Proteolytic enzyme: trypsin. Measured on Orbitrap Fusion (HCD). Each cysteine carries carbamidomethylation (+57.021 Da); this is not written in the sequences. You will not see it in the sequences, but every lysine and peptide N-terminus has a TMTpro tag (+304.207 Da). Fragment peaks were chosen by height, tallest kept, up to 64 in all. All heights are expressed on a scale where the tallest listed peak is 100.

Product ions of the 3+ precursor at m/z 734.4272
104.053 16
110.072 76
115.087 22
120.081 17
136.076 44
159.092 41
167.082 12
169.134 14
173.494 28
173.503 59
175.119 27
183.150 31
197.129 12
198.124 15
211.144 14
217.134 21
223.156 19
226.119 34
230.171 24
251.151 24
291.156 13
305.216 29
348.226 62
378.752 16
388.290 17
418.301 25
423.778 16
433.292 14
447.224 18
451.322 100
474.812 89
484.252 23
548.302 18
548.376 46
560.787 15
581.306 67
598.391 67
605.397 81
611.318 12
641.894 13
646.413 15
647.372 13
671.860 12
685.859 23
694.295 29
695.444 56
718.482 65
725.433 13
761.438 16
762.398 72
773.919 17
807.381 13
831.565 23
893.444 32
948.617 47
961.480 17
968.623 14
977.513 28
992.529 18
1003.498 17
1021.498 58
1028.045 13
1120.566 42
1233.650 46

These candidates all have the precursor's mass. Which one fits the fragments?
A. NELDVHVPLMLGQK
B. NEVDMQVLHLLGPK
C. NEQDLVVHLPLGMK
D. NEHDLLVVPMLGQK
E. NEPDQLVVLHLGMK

Option B, NEVDMQVLHLLGPK.

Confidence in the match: 99%
Fragment ions:
M immonium: 104.053
H immonium: 110.072
whole tag: 305.216
y1: 451.322
b2: 548.302
y2: 548.376
y3: 605.397
y9-17^2+: 646.413
b3: 647.372
b9^2+: 685.859
y4: 718.482
b4: 762.398
y5: 831.565
b5: 893.444
y6: 968.623
b6: 1021.498
b7: 1120.566
b8: 1233.650